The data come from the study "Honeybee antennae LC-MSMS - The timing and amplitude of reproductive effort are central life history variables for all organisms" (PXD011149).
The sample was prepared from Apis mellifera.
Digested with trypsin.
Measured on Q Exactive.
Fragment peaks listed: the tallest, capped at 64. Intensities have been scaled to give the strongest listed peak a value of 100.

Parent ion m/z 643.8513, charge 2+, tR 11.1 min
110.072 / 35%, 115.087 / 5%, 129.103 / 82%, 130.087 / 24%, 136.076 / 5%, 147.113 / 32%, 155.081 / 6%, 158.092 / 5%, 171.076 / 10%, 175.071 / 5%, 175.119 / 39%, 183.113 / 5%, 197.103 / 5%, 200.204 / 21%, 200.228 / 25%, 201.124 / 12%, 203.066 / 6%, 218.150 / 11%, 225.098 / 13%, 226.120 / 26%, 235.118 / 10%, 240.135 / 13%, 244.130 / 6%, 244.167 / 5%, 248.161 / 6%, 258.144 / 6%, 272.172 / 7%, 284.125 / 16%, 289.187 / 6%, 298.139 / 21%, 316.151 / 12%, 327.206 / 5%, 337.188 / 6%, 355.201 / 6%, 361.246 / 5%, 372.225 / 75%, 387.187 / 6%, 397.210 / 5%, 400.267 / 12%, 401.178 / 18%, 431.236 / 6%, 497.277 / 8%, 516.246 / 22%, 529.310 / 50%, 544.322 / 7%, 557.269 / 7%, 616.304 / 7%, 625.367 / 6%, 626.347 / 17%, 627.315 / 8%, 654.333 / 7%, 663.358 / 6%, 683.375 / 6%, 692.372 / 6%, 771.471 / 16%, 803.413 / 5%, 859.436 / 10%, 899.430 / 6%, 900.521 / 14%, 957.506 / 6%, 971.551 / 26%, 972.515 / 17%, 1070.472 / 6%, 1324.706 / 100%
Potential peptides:
- DSLAEKPTGVAAK | high
Formula: C55H95N15O20
Error: +0.2 ppm
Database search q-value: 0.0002
Protein: WD repeat-containing protein 47 isoform X1 (LOC410771, A0A7M7IKZ3)
Position in protein: 489-501
Protein's organism: Apis mellifera
Residues whose order the peaks leave open: D1-S2, K6-V10
Fragment matches: y1 = 147.113; y2 = 218.150; y3 = 289.187; y8 = 771.471; y9 = 900.521; y10 = 971.551; b2 = 203.066; b3 = 316.151; b4 = 387.187; y1-H2O = 129.103; y1-NH3 = 130.087; y2-NH3 = 201.124; y7-H2O = 625.367; y7-NH3 = 626.347; b3-H2O = 298.139; a2 = 175.071; int. TGV-H2O = 240.135; int. TGV = 258.144; int. EKP-H2O = 337.188; int. EKP = 355.201